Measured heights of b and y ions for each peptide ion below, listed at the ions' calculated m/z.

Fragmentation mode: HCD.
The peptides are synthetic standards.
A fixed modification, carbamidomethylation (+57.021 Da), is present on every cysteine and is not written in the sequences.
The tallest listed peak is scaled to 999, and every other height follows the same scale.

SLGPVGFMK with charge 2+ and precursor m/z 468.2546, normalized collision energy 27
147.113, 34 y1 / 201.123, 348 b2 / 258.145, 68 b3 / 278.153, 33 y2 / 291.159, 4 y5^2 / 339.686, 188 y6^2 / 355.198, 1 b4 / 368.197, 139 y7^2
424.739, 26 y8^2 / 425.222, 26 y3 / 454.266, 3 b5 / 482.243, 144 y4 / 511.287, 1 b6 / 581.312, 76 y5 / 678.364, 145 y6 / 735.386, 999 y7
848.470, 8 y8

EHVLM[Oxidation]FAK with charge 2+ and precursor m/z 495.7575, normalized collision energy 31
147.113, 408 y1 / 218.150, 243 y2 / 267.109, 999 b2 / 313.652, 49 b5^2 / 365.218, 312 y3 / 366.177, 386 b3 / 387.186, 141 b6^2 / 431.236, 427 y7^2
479.261, 98 b4 / 512.254, 290 y4 / 625.338, 699 y5 / 626.297, 167 b5 / 724.406, 988 y6 / 773.365, 188 b6 / 844.402, 53 b7

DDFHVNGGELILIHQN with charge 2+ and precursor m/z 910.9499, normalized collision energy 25
133.061, 200 y1 / 398.178, 985 y3 / 511.262, 285 y4 / 515.188, 595 b4 / 614.257, 622 b5 / 624.346, 429 y5 / 722.389, 470 y13^2 / 728.300, 212 b6
737.430, 108 y6 / 780.894, 409 b14^2 / 795.923, 792 y14^2 / 844.923, 999 b15^2 / 850.515, 179 y7 / 971.385, 154 b9 / 1084.469, 202 b10 / 1093.600, 268 y10
1197.553, 371 b11 / 1207.643, 572 y11 / 1306.711, 319 y12 / 1310.638, 327 b12 / 1423.722, 386 b13

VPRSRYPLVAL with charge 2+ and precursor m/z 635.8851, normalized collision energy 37
132.102, 566 y1 / 197.128, 185 b2 / 203.139, 976 y2 / 298.685, 576 b5^2 / 302.207, 154 y3 / 353.230, 197 b3 / 380.217, 113 b6^2 / 428.743, 219 b7^2
485.285, 941 b8^2 / 534.819, 999 b9^2 / 537.825, 227 y9^2 / 570.338, 613 b10^2 / 586.351, 997 y10^2 / 596.363, 133 b5 / 759.426, 94 b6 / 831.509, 103 y7
918.541, 594 y8 / 1074.642, 150 y9

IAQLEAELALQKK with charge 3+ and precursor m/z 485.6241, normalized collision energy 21
147.113, 8 y1 / 185.128, 242 b2 / 275.208, 8 y2 / 294.197, 4 y5^2 / 313.187, 63 b3 / 350.739, 17 y6^2 / 403.266, 7 y3 / 426.271, 12 b4
450.779, 30 y8^2 / 515.301, 82 y9^2 / 516.350, 23 y4 / 555.314, 7 b5 / 571.843, 299 y10^2 / 587.388, 35 y5 / 626.351, 9 b6 / 635.872, 999 y11^2
654.880, 3 b12^2 / 671.390, 976 y12^2 / 700.472, 20 y6 / 755.393, 23 b7 / 829.514, 9 y7 / 868.477, 5 b8 / 900.551, 16 y8 / 939.515, 4 b9
1029.594, 16 y9 / 1142.678, 7 y10

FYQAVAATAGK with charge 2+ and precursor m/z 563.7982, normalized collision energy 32
147.113, 46 y1 / 204.134, 168 y2 / 259.650, 5 y6^2 / 275.171, 241 y3 / 309.184, 29 y7^2 / 311.139, 368 b2 / 376.219, 356 y4 / 408.732, 36 y9^2
439.198, 286 b3 / 447.256, 338 y5 / 490.264, 31 y10^2 / 510.235, 137 b4 / 518.293, 727 y6 / 609.303, 16 b5 / 617.362, 538 y7 / 680.340, 6 b6
688.399, 999 y8 / 816.457, 684 y9 / 979.521, 92 y10

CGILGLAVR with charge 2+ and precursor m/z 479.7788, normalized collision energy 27
175.119, 51 y1 / 218.059, 387 b2 / 274.187, 31 y2 / 314.711, 10 y6^2 / 331.143, 740 b3 / 345.224, 93 y3 / 371.253, 12 y7^2 / 444.228, 57 b4
458.309, 87 y4 / 501.249, 20 b5 / 515.330, 810 y5 / 614.333, 11 b6 / 628.414, 999 y6 / 685.370, 6 b7 / 741.498, 183 y7 / 798.520, 125 y8

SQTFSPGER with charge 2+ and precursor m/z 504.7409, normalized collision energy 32
175.119, 113 y1 / 216.098, 700 b2 / 229.622, 31 y4^2 / 273.138, 5 y5^2 / 304.162, 8 y2 / 317.146, 139 b3 / 346.672, 4 y6^2 / 361.183, 36 y3
397.196, 2 y7^2 / 458.236, 509 y4 / 464.214, 8 b4 / 545.268, 527 y5 / 551.246, 4 b5 / 692.336, 492 y6 / 793.384, 999 y7

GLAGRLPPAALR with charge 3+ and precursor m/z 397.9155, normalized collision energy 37
171.113, 174 b2 / 175.119, 591 y1 / 264.169, 69 y5^2 / 288.203, 50 y2 / 312.695, 155 y6^2 / 333.208, 13 b7^2 / 359.240, 124 y3 / 430.277, 242 y4
447.288, 19 y8^2 / 455.272, 346 b5 / 475.798, 167 y9^2 / 509.314, 17 b11^2 / 511.317, 999 y10^2 / 527.330, 707 y5 / 568.357, 121 b6 / 624.383, 602 y6
737.467, 188 y7

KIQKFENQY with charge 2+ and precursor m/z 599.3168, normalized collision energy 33
182.081, 798 y1 / 242.186, 381 b2 / 310.140, 242 y2 / 370.245, 999 b3 / 387.729, 250 b6^2 / 444.751, 625 b7^2 / 498.340, 333 b4 / 508.780, 437 b8^2
645.408, 215 b5 / 774.451, 746 b6 / 828.389, 494 y6 / 888.494, 625 b7 / 956.447, 594 y7 / 1016.552, 201 b8 / 1069.531, 367 y8

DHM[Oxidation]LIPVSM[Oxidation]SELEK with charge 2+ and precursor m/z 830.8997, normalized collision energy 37
147.113, 83 y1 / 253.093, 999 b2 / 276.155, 70 y2 / 389.239, 82 y3 / 400.129, 823 b3 / 513.213, 477 b4 / 518.282, 50 y4 / 605.314, 102 y5
626.297, 143 b5 / 822.418, 22 b7 / 839.382, 64 y7 / 1035.503, 195 y9